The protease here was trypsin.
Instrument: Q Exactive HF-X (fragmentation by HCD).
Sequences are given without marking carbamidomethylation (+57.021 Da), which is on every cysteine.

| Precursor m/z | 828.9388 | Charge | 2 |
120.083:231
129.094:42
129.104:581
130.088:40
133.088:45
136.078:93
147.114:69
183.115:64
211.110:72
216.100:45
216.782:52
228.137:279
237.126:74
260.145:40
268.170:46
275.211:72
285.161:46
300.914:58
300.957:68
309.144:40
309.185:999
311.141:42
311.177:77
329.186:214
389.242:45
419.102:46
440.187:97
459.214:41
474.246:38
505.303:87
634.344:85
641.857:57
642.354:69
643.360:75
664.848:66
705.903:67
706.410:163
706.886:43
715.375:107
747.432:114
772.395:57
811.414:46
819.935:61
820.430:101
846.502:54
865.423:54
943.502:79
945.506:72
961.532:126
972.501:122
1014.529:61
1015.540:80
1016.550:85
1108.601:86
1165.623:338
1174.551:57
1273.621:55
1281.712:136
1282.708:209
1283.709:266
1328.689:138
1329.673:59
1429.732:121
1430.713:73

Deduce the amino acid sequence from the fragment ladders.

The uncharged mass of the precursor at m/z 828.9388 (2+) is 1655.863 Da.

With water plus a proton (19.018) as the starting point, the y ladder from the C-terminus reads:
y1 147.114: +128.096 = K
y2 275.211: +128.097 = K
y4 505.303: +230.092 = a gap that may be E + T, or M + V (this step gives no order)
y5 634.344: +129.041 = E
y6 747.432: +113.088 = L/I
y7 846.502: +99.070 = V
y8 961.532: +115.030 = D
y9 1108.601: +147.069 = F
y10 1165.623: +57.022 = G
y11 1328.689: +163.066 = Y
y12 1429.732: +101.043 = T
The whole peptide (MH+) lies 227.14 above the last y ion, matching a gap that may be A + R, or L/I + N, or Q + V (this step gives no order)

In the b series, reading runs from the N-terminus and begins at a proton (1.007):
b2 228.137: +227.130 = a gap that may be A + R, or L/I + N, or Q + V (this step gives no order)
b3 329.186: +101.049 = T

From these steps alone: <gap 227.130>TYGFDVLE<gap 230.092>KK. Any L could be I.

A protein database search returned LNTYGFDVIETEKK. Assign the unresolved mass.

The gap of 227.130 is LN, calculated 227.127.
The gap of 230.092 is TE, calculated 230.090.
Peptide mass: 1655.841 Da (calculated).

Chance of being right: 99%
Assignments: {"immonium F": 120.083, "y1-H2O": 129.104, "y1-NH3": 130.088, "immonium Y": 136.078, "y1": 147.114, "b2-NH3": 211.110, "b2": 228.137, "y2": 275.211, "b3-H2O": 311.177, "b3": 329.186, "y4": 505.303, "y5": 634.344, "y11 2+": 664.848, "y12 2+": 715.375, "y6": 747.432, "y13 2+": 772.395, "p-H2O 2+": 819.935, "p-NH3 2+": 820.430, "y7": 846.502, "y8": 961.532, "y9": 1108.601, "y10": 1165.623, "y11": 1328.689, "y12": 1429.732}